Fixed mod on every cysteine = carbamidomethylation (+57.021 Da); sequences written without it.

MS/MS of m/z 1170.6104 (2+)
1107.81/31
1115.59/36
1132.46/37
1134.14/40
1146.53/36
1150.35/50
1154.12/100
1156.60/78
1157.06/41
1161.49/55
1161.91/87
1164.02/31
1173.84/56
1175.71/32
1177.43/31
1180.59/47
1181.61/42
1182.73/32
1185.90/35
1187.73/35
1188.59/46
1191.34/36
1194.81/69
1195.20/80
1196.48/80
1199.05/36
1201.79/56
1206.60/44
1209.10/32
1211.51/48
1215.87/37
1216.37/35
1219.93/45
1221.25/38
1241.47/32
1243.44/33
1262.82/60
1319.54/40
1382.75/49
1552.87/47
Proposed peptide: SLNQTMIGLGYLEALNSSLTSK (prob. 60%)
Measured neutral mass: 2339.206 Da
Marked peaks:
1107.81/31 (none)
1115.59/36 (none)
1132.46/37 (none)
1134.14/40 (none)
1146.53/36 (none)
1150.35/50 (none)
1154.12/100 (none)
1156.60/78 (none)
1157.06/41 (none)
1161.49/55 (none)
1161.91/87 (prec-18^2+)
1164.02/31 (none)
1173.84/56 (none)
1175.71/32 (none)
1177.43/31 (none)
1180.59/47 (none)
1181.61/42 (none)
1182.73/32 (none)
1185.90/35 (none)
1187.73/35 (none)
1188.59/46 (none)
1191.34/36 (none)
1194.81/69 (none)
1195.20/80 (none)
1196.48/80 (none)
1199.05/36 (none)
1201.79/56 (none)
1206.60/44 (none)
1209.10/32 (none)
1211.51/48 (none)
1215.87/37 (none)
1216.37/35 (none)
1219.93/45 (none)
1221.25/38 (none)
1241.47/32 (none)
1243.44/33 (none)
1262.82/60 (none)
1319.54/40 (none)
1382.75/49 (y(13))
1552.87/47 (y(15))

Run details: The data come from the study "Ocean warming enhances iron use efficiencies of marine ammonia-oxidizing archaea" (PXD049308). The specimen is from Nitrosopumilus maritimus SCM1. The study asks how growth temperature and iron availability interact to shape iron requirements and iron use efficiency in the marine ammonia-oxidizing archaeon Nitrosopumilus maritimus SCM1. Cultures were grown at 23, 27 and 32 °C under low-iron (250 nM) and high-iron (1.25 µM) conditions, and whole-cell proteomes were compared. Recorded for this sample: strain: SCM1; material: whole cells; medium: trace metal clean medium with 1 mM ammonia. The protein sample was treated with trypsin for digestion. The mass spectrometer was Orbitrap Fusion. Fragment m/z values are accurate only to about 0.5.